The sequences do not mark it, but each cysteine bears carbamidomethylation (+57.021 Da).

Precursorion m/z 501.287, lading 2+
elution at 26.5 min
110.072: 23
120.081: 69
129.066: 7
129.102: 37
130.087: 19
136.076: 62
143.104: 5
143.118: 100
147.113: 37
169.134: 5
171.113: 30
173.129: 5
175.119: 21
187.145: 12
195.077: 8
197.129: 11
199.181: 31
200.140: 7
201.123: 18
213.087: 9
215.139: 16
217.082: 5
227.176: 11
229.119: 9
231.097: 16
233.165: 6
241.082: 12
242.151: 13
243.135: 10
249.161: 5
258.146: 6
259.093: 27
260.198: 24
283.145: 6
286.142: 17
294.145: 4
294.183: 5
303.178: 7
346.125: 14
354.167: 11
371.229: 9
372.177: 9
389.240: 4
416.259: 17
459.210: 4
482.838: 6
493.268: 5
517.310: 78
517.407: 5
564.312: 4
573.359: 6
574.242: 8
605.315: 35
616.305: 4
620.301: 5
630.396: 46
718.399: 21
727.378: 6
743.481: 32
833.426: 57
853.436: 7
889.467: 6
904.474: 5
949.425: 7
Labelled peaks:
y1: 175.119
y2: 303.178
y3: 416.259
y4: 517.310
y5: 630.396
y6: 743.481
b2: 259.093
b3: 372.177
b2-H2O: 241.082
b3-H2O: 354.167
a2: 231.097
Candidate: EELLTLQR (confidence 99%)
Mods: none
Molecular formula: C43H76N12O15
Calculated monoisotopic mass: 1000.5553 Da
Bond coverage: 6 of 7
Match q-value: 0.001
Order not fixed by the main ion series: none
Probable co-eluting peptide: GLDISEEIK (2+, m/z 502.27): y1 147.113, b2 171.113, y2 260.198, b3 286.142, y3 389.240, y5 605.315, y6 718.399, y7 833.426

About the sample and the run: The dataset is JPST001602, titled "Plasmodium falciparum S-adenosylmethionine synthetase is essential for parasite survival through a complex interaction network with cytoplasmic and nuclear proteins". Conditions of this sample: organism: Plasmodium falciparum; strain: NF54; extract: streptavidin pull-down of biotinylated proteins; method: nanoLC-MS/MS Orbitrap Exploris 480 DDA positive mode. Digested with trypsin. Fragmentation mode: HCD.